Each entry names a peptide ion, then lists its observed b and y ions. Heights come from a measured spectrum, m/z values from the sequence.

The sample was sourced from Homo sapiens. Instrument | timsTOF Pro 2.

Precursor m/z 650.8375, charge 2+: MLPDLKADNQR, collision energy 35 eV
303.178 | 11 [y2]
417.220 | 82 [y3]
532.247 | 9 [y4]
603.284 | 100 [y5]
731.379 | 9 [y6]
844.464 | 17 [y7]
884.455 | 20 [b8]
959.490 | 19 [y8]
998.498 | 42 [b9]
1056.543 | 37 [y9]
1169.627 | 8 [y10]

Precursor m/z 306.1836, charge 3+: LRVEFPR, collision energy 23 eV
270.192 | 75 [b2]
272.172 | 90 [y2]
369.261 | 43 [b3]
402.230 | 17 [y6++]
419.240 | 100 [y3]
498.303 | 33 [b4]
548.283 | 15 [y4]
647.351 | 72 [y5]

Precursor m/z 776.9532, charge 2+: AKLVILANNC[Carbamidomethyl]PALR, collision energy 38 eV
313.223 | 47 [b3]
412.292 | 79 [b4]
456.293 | 55 [y4]
616.324 | 49 [y5]
638.460 | 81 [b6]
709.497 | 45 [b7]
730.366 | 100 [y6]
844.409 | 43 [y7]
915.447 | 72 [y8]
1028.531 | 91 [y9]
1141.615 | 19 [y10]
1240.683 | 75 [y11]

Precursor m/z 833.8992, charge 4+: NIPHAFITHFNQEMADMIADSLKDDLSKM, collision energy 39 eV
228.134 | 13 [b2]
278.153 | 34 [y2]
325.187 | 58 [b3]
365.185 | 35 [y3]
418.713 | 46 [y7++]
462.246 | 62 [b4]
478.269 | 33 [y4]
516.275 | 65 [b9++]
518.771 | 32 [y9++]
533.283 | 56 [b5]
589.809 | 97 [b10++]
593.296 | 14 [y5]
611.803 | 14 [y11++]
646.830 | 70 [b11++]
668.345 | 78 [y12++]
708.323 | 18 [y6]
710.860 | 27 [b12++]
793.436 | 35 [b7]
826.897 | 28 [y15++]
836.418 | 15 [y7]
876.420 | 16 [b15++]
892.417 | 37 [y16++]
894.483 | 28 [b8]
933.933 | 32 [b16++]
949.502 | 28 [y8]
956.939 | 15 [y17++]
999.453 | 30 [b17++]
1020.968 | 37 [y18++]
1031.542 | 39 [b9]
1036.534 | 28 [y9]
1077.989 | 67 [y19++]
1151.524 | 100 [y20++]
1151.561 | 30 [y10]
1192.544 | 35 [b21++]
1222.598 | 14 [y11]
1292.653 | 25 [b11]
1466.723 | 13 [y13]
1652.787 | 14 [y15]

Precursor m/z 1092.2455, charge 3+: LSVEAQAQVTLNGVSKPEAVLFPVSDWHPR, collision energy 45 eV
201.123 | 83 [b2]
272.172 | 89 [y2]
429.234 | 79 [b4]
699.367 | 62 [b7]
962.013 | 83 [b19++]
993.490 | 19 [y8]
1068.089 | 40 [b21++]
1140.558 | 19 [y9]
1141.623 | 100 [b22++]
1175.121 | 79 [y21++]
1324.203 | 60 [y24++]

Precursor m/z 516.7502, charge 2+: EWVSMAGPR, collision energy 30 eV
329.193 | 100 [y3]
400.230 | 49 [y4]
531.271 | 29 [y5]
618.303 | 70 [y6]
717.371 | 57 [y7]

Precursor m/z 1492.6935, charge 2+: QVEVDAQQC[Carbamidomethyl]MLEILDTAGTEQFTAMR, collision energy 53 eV
306.159 | 23 [y2]
478.244 | 98 [y4]
571.272 | 43 [b5]
625.313 | 49 [y5]
642.309 | 51 [b6]
753.371 | 21 [y6]
770.368 | 21 [b7]
882.414 | 47 [y7]
1040.483 | 100 [y9]
1111.520 | 100 [y10]
1189.498 | 28 [b10]
1212.568 | 96 [y11]
1302.582 | 79 [b11]
1327.595 | 92 [y12]
1440.679 | 45 [y13]
1553.763 | 98 [y14]

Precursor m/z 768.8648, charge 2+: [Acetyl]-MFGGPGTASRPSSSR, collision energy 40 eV
262.151 | 32 [y2]
321.127 | 100 [b2]
349.183 | 94 [y3]
378.148 | 51 [b3]
435.170 | 53 [b4]
533.268 | 71 [y5]
776.401 | 13 [y7]
847.438 | 40 [y8]
1004.462 | 71 [b10]
1362.611 | 34 [b14]

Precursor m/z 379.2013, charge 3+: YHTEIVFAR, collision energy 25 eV
246.156 | 27 [y2]
301.130 | 23 [b2]
393.224 | 100 [y3]
402.177 | 9 [b3]
481.243 | 10 [b8++]
492.293 | 11 [y4]
531.220 | 19 [b4]
644.304 | 9 [b5]

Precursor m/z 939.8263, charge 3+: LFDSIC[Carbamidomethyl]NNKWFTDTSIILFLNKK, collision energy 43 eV
261.160 | 42 [b2]
275.208 | 52 [y2]
376.187 | 44 [b3]
381.747 | 11 [y6++]
389.251 | 38 [y3]
463.219 | 58 [b4]
494.831 | 27 [y8++]
502.335 | 50 [y4]
538.347 | 56 [y9++]
576.303 | 11 [b5]
588.871 | 19 [y10++]
639.800 | 50 [b10++]
646.385 | 48 [y11++]
649.403 | 75 [y5]
696.909 | 45 [y12++]
713.335 | 19 [b11++]
736.333 | 21 [b6]
762.487 | 68 [y6]
850.376 | 9 [b7]
863.482 | 33 [y14++]
871.896 | 26 [b14++]
875.571 | 100 [y7]
915.412 | 19 [b15++]
927.530 | 23 [y15++]
971.954 | 52 [b16++]
984.551 | 35 [y16++]
988.655 | 57 [y8]
1041.573 | 38 [y17++]
1075.687 | 20 [y9]
1092.514 | 9 [b9]
1121.588 | 62 [y18++]
1176.735 | 52 [y10]
1178.130 | 26 [y19++]
1221.646 | 35 [y20++]
1278.594 | 27 [b10]
1279.160 | 18 [y21++]
1291.762 | 9 [y11]
1392.810 | 49 [y12]
1425.662 | 11 [b11]
1539.878 | 9 [y13]